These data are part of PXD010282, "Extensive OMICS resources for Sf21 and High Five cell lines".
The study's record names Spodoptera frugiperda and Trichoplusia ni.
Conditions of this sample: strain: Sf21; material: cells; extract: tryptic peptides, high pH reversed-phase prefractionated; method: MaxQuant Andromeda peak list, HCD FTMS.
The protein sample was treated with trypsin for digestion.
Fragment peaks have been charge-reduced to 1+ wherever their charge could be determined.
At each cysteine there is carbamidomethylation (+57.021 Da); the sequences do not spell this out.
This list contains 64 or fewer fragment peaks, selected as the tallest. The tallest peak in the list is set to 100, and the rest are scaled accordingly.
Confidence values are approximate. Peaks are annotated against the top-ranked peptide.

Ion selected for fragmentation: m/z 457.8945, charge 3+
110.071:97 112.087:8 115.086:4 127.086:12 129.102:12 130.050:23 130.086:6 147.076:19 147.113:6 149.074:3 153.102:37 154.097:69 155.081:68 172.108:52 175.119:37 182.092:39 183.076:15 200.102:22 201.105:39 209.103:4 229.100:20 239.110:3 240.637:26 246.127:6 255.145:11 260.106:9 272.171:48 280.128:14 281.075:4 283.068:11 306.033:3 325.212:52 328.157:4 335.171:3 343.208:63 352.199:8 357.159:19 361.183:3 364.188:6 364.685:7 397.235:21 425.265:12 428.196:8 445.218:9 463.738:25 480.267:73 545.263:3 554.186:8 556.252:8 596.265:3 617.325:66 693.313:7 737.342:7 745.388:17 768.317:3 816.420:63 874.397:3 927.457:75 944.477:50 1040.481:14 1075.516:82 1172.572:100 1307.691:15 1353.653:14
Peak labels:
imm. H 110.071
imm. R-NH3 112.087
y3^2+ 172.108
y1 175.119
b2-H2O 182.092
b2-NH3 183.076
b2 200.102
PM-CO internal 201.105
HA internal 209.103
PM internal 229.100
y4^2+ 240.637
y2-NH3 255.145
MQ internal 260.106
y2 272.171
b3-NH3 280.128
y3 343.208
PMQ internal 357.159
y6-NH3^2+ 364.685
b4 428.196
y4 480.267
b5 556.252
y5 617.325
PMQAQH internal 693.313
b7-H2O 737.342
y6 745.388
y7 816.420
b8-H2O 874.397
y8-NH3 927.457
y8 944.477
y9 1075.516
y10 1172.572
Best match: QAPMQAQHHAPR, 99%
Mods: none
Precursor error: -0.7 ppm
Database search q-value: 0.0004
From protein: KH domain-containing, RNA-binding, signal transduction-associated protein 2 isoform X1 (LOC118277122, A0A9R0DFV0)
Taxon: Spodoptera frugiperda
Residues the ladder does not order: Q1-A2